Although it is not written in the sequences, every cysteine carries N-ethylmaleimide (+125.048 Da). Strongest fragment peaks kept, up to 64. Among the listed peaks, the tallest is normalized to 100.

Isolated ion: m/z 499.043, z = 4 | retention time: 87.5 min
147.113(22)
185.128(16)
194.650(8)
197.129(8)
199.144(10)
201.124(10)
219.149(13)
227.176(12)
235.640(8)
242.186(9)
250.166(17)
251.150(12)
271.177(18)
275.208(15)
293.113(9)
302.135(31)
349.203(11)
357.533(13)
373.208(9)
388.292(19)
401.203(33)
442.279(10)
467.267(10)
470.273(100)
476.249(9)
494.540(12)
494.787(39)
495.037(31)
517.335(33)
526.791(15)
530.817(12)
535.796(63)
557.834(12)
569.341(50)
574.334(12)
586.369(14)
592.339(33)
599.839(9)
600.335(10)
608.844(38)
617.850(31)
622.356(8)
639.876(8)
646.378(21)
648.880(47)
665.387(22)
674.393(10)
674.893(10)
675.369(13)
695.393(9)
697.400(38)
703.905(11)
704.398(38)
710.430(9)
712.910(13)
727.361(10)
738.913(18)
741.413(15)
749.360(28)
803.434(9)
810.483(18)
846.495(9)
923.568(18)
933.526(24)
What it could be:
1) LRAEVQLLHSSLEELKK: secure
Modifications: none; Calculated monoisotopic mass: 1992.1368 Da; Bond coverage: 13 of 16; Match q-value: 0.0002; Species: Drosophila melanogaster; Neutral mass: 1992.143 Da; Stretches of unproven order: L1-E4
Peaks accounted for: 147.113 is y1+ | 275.208 is y2+ | 388.292 is y3+ | 194.650 is y3++ | 517.335 is y4+ | 646.378 is y5+ | 846.495 is y7+ | 933.526 is y8+ | 467.267 is y8++ | 535.796 is y9++ | 357.533 is y9+++ | 592.339 is y10++ | 648.880 is y11++ | 712.910 is y12++ | 470.273 is b4+ | 235.640 is b4++ | 569.341 is b5+ | 697.400 is b6+ | 349.203 is b6++ | 810.483 is b7+ | 923.568 is b8+ | 530.817 is b9++ | 574.334 is b10++ | 617.850 is b11++ | 674.393 is b12++ | 738.913 is b13++ | 803.434 is b14++ | 250.166 is y4-H2O++ | 526.791 is y9-H2O++ | 639.876 is y11-H2O++ | 703.905 is y12-H2O++ | 704.398 is y12-NH3++ | 608.844 is b11-H2O++ | 665.387 is b12-H2O++ | 442.279 is a4+ | 494.540 is precursor-H2O++++ | 494.787 is precursor-NH3++++ | 201.124 is int(SL) | 227.176 is int(LL) | 242.186 is int(LK) | 251.150 is int(LH) | 495.037 is precursor-NH3++++ isotope | 674.893 is b12++ isotope

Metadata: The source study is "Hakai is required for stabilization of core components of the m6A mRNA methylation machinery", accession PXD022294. The biological material was derived from Drosophila melanogaster. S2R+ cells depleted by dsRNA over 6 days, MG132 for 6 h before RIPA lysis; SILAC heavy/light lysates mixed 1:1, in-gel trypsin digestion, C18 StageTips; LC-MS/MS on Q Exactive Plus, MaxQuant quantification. Sample details: strain: S2R+; material: cells; silac mix: Hakai knockdown (heavy) vs lacZ control knockdown (light), forward. Proteins were proteolysed with trypsin. Instrument = Q Exactive Plus; fragmentation = HCD.